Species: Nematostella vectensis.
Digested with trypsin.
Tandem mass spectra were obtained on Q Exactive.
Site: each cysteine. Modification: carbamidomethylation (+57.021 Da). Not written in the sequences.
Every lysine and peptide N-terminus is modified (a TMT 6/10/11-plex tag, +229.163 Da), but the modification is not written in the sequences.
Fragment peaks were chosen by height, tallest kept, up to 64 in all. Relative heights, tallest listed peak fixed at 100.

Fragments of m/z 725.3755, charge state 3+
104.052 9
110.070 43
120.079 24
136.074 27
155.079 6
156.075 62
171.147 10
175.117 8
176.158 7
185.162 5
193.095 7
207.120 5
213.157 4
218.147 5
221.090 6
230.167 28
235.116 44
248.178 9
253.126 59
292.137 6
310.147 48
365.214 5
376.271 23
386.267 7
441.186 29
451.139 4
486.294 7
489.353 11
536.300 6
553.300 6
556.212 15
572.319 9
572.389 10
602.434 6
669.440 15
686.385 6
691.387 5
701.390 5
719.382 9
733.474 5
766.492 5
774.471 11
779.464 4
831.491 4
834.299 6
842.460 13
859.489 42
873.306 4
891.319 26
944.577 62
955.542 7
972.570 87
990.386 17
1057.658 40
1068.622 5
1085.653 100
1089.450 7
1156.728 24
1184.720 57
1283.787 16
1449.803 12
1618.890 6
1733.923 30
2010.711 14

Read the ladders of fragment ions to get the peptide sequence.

From precursor m/z 725.3755 and charge 3+, the neutral mass comes to 2173.105 Da.

y ions in order from the C-terminus, measured from water plus a proton (19.018):
y1 156.075: +137.057 = H
y2 253.126: +97.051 = P
y3 310.147: +57.021 = G
y4 441.186: +131.039 = M
y5 556.212: +115.026 = D
y7 834.299: +278.087 = tentatively D + Y, or M + M(+15.99), order unknown
y8 891.319: +57.020 = G
y9 990.386: +99.067 = V
y10 1089.450: +99.064 = V
Subtracting the last y ion from MH+: 1084.66 = a stretch of undetermined residues

The b ladder begins at 1.007 (a proton) and is read from the N-terminus:
b1 386.267: +385.260 = R with the terminal +229.16
b ion 859.489: +473.222 = a stretch of undetermined residues
b ion 972.570: +113.081 = L/I
b ion 1085.653: +113.083 = L/I
b ion 1184.720: +99.067 = V
b ion 1283.787: +99.067 = V
b ion 1618.890: +335.103 = a stretch of undetermined residues
b ion 1733.923: +115.033 = D

That gives R<473.222>LLVVG<278.087>DMGPH; these steps do not settle the rest. L is written for L/I.

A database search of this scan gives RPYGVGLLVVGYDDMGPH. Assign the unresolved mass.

PYGVG accounts for the 473.222 gap (calc. 473.227).
YD accounts for the 278.087 gap (calc. 278.090).
The whole peptide comes to 2173.119 Da, against 2173.105 measured.

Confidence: confident, 99%
Ions assigned:
- y1, 156.08
- y2, 253.13
- y3, 310.15
- y4, 441.19
- y5, 556.21
- y7, 834.30
- y8, 891.32
- y9, 990.39
- y10, 1089.45
- b1, 386.27
- b6, 859.49
- b7, 972.57
- b8, 1085.65
- b9, 1184.72
- b10, 1283.79
- b13, 1618.89
- b14, 1733.92
- y2-H2O, 235.12
- y3-H2O, 292.14
- y8-H2O, 873.31
- b6-NH3, 842.46
- b7-NH3, 955.54
- b8-NH3, 1068.62
- a6, 831.49
- a7, 944.58
- a8, 1057.66
- a9, 1156.73
- internal-GP, 155.08
- internal-LV-CO, 185.16
- internal-YG-CO, 193.10
- internal-LV, 213.16
- internal-YG, 221.09
- internal-GYDD, 451.14
- immonium M, 104.05
- immonium H, 110.07
- immonium Y, 136.07
- intact tag, 230.17